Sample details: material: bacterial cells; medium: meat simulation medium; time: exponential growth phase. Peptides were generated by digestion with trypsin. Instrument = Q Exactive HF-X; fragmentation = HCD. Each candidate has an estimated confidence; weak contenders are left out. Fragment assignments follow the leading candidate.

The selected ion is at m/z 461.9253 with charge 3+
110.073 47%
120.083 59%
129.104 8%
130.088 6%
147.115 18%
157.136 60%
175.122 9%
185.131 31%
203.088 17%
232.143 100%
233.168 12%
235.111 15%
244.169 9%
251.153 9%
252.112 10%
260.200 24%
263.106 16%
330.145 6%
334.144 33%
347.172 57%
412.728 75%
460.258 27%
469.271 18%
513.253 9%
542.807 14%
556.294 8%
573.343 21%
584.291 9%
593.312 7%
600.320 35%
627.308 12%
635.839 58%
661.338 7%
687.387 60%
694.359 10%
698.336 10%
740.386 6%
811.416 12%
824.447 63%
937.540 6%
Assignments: 175.122 is y1 +R | 232.143 is y2 +G | 347.172 is y3 +N(+0.98) | 460.258 is y4 +I | 573.343 is y5 +L | 687.387 is y6 +N | 824.447 is y7 +H | 412.728 is y7++ | 937.540 is y8 +I | 469.271 is y8++ | 542.807 is y9++ +F | 600.320 is y10++ +D | 635.839 is y11++ +A | 185.131 is b2 +IA | 811.416 is b7 | 330.145 is y3-NH3 | 157.136 is a2 | 235.111 is internal-DF-CO | 251.153 is internal-IH | 252.112 is internal-HN | 263.106 is internal-DF | 334.144 is internal-ADF | 513.253 is internal-DFIH | 110.073 is immonium H | 120.083 is immonium F
Candidates: {"IADFIHNLIN(+0.98)GR": "near certain, 99%"}
Modified residues: deamidation on N10
Mass error: +16.9 ppm
Source protein: HDIG domain-containing protein (RAK27_04860, A0AAW9JTQ0)
Location: 664-675
Protein's organism: Carnobacterium maltaromaticum